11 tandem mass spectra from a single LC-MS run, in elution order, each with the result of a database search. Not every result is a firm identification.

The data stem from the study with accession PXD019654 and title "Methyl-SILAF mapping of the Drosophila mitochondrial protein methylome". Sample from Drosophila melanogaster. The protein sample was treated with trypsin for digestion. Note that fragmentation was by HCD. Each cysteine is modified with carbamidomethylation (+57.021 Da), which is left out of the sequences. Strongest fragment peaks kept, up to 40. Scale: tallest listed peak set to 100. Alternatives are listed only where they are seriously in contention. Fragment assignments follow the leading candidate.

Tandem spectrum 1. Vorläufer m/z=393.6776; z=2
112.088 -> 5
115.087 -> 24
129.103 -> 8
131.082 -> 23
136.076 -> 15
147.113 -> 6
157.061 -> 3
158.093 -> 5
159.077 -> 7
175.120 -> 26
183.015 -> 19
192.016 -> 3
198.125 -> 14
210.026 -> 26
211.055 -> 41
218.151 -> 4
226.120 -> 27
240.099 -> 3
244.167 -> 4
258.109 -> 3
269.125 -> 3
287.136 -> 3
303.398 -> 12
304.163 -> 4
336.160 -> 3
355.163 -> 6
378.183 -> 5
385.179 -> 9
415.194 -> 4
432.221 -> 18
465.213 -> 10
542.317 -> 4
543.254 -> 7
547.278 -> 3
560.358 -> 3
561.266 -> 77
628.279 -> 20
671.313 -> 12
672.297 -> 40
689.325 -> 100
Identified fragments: y(1) at 147.113, y(2) at 218.151, y(3) at 378.183, y(4) at 465.213, y(5) at 628.279, b(2) at 159.077, y(1)-H2O at 129.103, a(2) at 131.082, imm. Y at 136.076
Putative peptide: SAYSCAK [90%]
Modified residues: only the fixed ones
Calculated monoisotopic mass: 785.3378 Da
Cleavages seen: 5 of 6

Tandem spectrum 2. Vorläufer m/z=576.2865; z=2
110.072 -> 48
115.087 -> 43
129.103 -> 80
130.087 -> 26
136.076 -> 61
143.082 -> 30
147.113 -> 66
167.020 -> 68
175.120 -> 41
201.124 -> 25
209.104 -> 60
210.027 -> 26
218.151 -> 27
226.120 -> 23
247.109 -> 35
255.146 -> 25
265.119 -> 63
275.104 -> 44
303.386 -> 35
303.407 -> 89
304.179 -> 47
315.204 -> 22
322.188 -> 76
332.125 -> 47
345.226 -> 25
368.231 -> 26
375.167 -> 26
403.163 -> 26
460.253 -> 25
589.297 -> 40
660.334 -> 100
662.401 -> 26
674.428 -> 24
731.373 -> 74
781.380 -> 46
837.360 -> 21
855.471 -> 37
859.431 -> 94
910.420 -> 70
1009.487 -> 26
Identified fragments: y(1) at 147.113, y(6) at 781.380, y(7) at 910.420, y(8) at 1009.487, b(2) at 143.082, y(1)-H2O at 129.103, y(1)-NH3 at 130.087, a(2) at 115.087, imm. Y at 136.076
Putative peptide: AAVEENYEVK [90%]
Modified residues: none
Calculated monoisotopic mass: 1150.5506 Da
Cleavages seen: 4 of 9

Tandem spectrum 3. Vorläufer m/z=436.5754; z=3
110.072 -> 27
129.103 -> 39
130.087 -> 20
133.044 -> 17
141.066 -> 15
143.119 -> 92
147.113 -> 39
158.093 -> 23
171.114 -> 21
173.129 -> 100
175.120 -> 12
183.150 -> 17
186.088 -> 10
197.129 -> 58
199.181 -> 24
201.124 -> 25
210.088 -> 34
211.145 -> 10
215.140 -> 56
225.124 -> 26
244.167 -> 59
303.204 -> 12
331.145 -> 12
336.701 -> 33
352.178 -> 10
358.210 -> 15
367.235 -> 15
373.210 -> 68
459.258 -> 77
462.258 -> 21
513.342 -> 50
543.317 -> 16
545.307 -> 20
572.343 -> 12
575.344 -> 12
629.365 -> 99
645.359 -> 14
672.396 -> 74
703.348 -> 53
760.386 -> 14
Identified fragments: y(1) at 147.113, y(3) at 303.204, y(5) at 513.342, b(2) at 186.088, y(1)-H2O at 129.103, y(1)-NH3 at 130.087, y(9)-NH3++ at 459.258, a(2) at 158.093, imm. H at 110.072
Putative peptide: NASTGNHIPIGVK [90%]
Modified residues: none
Calculated monoisotopic mass: 1306.6993 Da
Cleavages seen: 4 of 12

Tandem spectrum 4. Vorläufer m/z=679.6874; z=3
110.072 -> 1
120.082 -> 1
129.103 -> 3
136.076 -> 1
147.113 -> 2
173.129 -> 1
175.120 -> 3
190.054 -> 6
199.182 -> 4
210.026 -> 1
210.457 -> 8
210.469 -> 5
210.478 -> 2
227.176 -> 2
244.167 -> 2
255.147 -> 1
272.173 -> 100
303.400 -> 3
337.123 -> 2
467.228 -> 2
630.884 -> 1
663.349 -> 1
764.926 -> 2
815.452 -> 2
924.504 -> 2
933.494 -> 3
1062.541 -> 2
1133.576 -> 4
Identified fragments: y(1) at 147.113, y(2) at 244.167, y(14)++ at 764.926, y(15)++ at 815.452, y(17)++ at 924.504, b(1) at 190.054, b(2) at 337.123, y(1)-H2O at 129.103, imm. H at 110.072, imm. F at 120.082
Putative peptide: (+42.01)-M(+15.99)FATPLRQPAAANHQTPK [90%]
Modified residues: acetylation on the N-terminus and oxidation on M1
Calculated monoisotopic mass: 2036.0262 Da
Cleavages seen: 6 of 17

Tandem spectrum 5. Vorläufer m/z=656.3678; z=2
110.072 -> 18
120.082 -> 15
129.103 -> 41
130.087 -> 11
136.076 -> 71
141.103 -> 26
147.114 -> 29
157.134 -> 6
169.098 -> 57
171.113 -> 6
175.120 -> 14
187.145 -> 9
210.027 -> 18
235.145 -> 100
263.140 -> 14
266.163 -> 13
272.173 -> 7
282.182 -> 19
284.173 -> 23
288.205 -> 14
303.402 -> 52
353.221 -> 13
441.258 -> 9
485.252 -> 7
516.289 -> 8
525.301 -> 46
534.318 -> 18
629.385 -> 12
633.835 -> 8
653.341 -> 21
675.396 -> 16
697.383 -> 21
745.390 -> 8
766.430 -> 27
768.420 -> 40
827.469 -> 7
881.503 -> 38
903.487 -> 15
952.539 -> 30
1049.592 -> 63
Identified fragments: y(1) at 147.114, y(2) at 284.173, y(4) at 534.318, y(5) at 697.383, y(6) at 768.420, y(7) at 881.503, y(7)++ at 441.258, y(8) at 952.539, y(9) at 1049.592, y(9)++ at 525.301, b(2) at 263.140, y(1)-H2O at 129.103, y(1)-NH3 at 130.087, y(2)-H2O at 266.163, a(2) at 235.145, int(PA-CO) at 141.103, int(PA) at 169.098, int(PAL) at 282.182, int(PALA) at 353.221, int(LAYH) at 485.252, int(PALAYH) at 653.341, imm. H at 110.072, imm. Y at 136.076
Putative peptide: YVPALAYHIHK [99%]
Modified residues: none
Calculated monoisotopic mass: 1310.7135 Da
Cleavages seen: 8 of 10

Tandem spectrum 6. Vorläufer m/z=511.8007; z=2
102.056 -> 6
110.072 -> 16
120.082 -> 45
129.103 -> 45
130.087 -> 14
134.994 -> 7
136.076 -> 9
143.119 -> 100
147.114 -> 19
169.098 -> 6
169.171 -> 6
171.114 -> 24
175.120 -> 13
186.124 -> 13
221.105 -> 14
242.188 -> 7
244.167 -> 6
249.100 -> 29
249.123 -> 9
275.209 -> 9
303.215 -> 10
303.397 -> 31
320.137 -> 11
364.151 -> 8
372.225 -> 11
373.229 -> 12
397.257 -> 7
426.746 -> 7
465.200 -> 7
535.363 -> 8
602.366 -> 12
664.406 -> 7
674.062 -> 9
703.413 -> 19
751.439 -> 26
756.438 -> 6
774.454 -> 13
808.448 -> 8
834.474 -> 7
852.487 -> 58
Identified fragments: y(1) at 147.114, y(2) at 275.209, y(4) at 535.363, y(5) at 664.406, y(6) at 751.439, y(7) at 852.487, y(7)++ at 426.746, b(2) at 171.114, y(1)-H2O at 129.103, y(1)-NH3 at 130.087, y(7)-H2O at 834.474, a(2) at 143.119, a(3) at 244.167, int(LK) at 242.188, int(SEF) at 364.151, int(TSEF) at 465.200, imm. E at 102.056, imm. F at 120.082
Putative peptide: GITSEFLKK [99%]
Modified residues: none
Calculated monoisotopic mass: 1021.5808 Da
Cleavages seen: 6 of 8

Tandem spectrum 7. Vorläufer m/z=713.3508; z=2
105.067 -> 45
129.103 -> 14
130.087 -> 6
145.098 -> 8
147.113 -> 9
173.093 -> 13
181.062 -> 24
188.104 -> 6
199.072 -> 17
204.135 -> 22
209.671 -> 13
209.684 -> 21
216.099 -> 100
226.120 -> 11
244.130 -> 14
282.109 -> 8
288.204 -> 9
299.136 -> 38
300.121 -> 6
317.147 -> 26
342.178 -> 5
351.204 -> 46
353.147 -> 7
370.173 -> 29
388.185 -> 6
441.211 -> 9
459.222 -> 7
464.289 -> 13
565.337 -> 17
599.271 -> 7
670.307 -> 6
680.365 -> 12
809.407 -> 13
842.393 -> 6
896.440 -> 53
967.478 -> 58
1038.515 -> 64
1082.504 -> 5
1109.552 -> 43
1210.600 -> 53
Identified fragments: y(1) at 147.113, y(2) at 204.135, y(3) at 351.204, y(4) at 464.289, y(5) at 565.337, y(6) at 680.365, y(7) at 809.407, y(8) at 896.440, y(9) at 967.478, y(10) at 1038.515, y(11) at 1109.552, y(12) at 1210.600, b(2) at 216.099, b(3) at 317.147, b(4) at 388.185, b(5) at 459.222, y(1)-H2O at 129.103, y(1)-NH3 at 130.087, b(2)-NH3 at 199.072, b(3)-H2O at 299.136, b(3)-NH3 at 300.121, b(4)-H2O at 370.173, b(5)-H2O at 441.211, a(2) at 188.104, int(TA-CO) at 145.098, int(TA) at 173.093, int(TAA-H2O) at 226.120, int(TAA) at 244.130
Putative peptide: SQTAAASEDTIFGK [99%]
Modified residues: none
Calculated monoisotopic mass: 1424.6783 Da
Cleavages seen: 12 of 13

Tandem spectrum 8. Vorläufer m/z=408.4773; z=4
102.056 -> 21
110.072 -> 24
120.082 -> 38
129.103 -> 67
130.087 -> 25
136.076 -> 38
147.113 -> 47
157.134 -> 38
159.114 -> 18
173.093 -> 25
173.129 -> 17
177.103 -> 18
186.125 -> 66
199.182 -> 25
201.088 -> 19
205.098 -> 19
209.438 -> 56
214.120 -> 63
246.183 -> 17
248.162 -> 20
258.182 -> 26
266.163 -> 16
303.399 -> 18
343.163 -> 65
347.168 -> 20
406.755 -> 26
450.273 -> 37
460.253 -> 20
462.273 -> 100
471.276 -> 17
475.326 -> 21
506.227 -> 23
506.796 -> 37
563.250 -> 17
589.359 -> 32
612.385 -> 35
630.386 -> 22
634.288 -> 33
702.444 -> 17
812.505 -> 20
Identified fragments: y(1) at 147.113, y(2) at 248.162, y(4) at 475.326, y(4)+++ at 159.114, y(5) at 612.385, y(7) at 812.505, y(7)++ at 406.755, y(8)++ at 471.276, y(9)++ at 506.796, b(2) at 214.120, b(3) at 343.163, b(4) at 506.227, y(1)-H2O at 129.103, y(1)-NH3 at 130.087, y(8)-H2O++ at 462.273, a(2) at 186.125, int(AE-CO) at 173.093, int(AE) at 201.088, int(HK) at 266.163, imm. E at 102.056, imm. H at 110.072, imm. Y at 136.076
Putative peptide: NVEYLAESIHKVTK [99%]
Modified residues: none
Calculated monoisotopic mass: 1629.8726 Da
Cleavages seen: 10 of 13

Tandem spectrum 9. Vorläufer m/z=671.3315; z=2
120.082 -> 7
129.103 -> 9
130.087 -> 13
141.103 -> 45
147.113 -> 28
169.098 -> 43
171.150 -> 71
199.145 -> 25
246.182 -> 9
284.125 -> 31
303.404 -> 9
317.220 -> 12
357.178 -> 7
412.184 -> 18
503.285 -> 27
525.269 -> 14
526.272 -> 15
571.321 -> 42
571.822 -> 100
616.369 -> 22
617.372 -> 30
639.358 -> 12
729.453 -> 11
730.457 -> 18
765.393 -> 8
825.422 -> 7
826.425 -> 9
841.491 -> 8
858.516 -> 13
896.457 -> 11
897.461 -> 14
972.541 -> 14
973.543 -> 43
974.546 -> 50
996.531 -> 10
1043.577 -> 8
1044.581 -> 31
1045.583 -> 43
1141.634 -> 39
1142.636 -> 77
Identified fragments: y(7) at 765.393, imm. F at 120.082
Putative peptide: FNSDIASDGIFR [60%]
Likely co-fragmented peptide: VVPADQLLGEAVK [z=2] - y(1) at 147.113, b(2) at 199.145, y(2) at 246.182, y(3) at 317.220, y(5) at 503.285, y(6) at 616.369, y(7) at 729.453, y(9) at 972.541, y(10) at 1043.577

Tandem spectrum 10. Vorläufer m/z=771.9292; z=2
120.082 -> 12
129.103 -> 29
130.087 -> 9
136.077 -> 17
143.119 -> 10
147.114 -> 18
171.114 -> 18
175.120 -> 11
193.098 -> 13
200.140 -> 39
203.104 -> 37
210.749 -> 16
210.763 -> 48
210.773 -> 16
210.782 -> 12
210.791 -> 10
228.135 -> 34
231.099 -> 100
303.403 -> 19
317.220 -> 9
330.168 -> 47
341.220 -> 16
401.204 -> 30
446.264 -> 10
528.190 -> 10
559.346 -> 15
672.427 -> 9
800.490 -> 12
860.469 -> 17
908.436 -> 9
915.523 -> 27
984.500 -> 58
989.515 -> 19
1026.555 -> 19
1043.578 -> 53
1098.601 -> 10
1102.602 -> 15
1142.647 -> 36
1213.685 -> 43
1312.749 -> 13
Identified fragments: y(1) at 147.114, y(10) at 1142.647, y(11) at 1213.685, y(12) at 1312.749, b(2) at 231.099, b(3) at 330.168, b(4) at 401.204, b(10) at 1098.601, y(1)-H2O at 129.103, y(1)-NH3 at 130.087, y(2)-H2O at 200.140, a(2) at 203.104
Putative peptide: TEVALQQEKAVQAK [90%]
Modified residues: none
Calculated monoisotopic mass: 1541.8413 Da
Cleavages seen: 5 of 13

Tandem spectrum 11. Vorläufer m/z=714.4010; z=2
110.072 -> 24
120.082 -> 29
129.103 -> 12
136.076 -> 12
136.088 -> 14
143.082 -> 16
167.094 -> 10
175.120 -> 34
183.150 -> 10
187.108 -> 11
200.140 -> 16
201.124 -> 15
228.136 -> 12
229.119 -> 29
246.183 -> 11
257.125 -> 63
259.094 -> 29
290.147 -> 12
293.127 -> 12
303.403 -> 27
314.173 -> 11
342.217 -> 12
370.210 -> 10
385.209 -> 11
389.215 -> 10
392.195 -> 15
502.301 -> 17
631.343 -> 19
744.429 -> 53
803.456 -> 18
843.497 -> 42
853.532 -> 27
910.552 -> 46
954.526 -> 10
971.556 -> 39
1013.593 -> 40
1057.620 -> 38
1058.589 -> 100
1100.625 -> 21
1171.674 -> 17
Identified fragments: y(1) at 175.120, y(2) at 290.147, y(3) at 389.215, y(4) at 502.301, y(5) at 631.343, y(6) at 744.429, y(7) at 843.497, y(8) at 971.556, y(9) at 1058.589, y(10) at 1171.674, b(2) at 143.082, b(3) at 257.125, b(4) at 370.210, y(8)-NH3 at 954.526, a(4) at 342.217, int(NL-CO) at 200.140, int(LS) at 201.124, int(NL) at 228.136
Putative peptide: AANLSQVIELVDR [99%]
Modified residues: none
Calculated monoisotopic mass: 1426.7780 Da
Cleavages seen: 11 of 12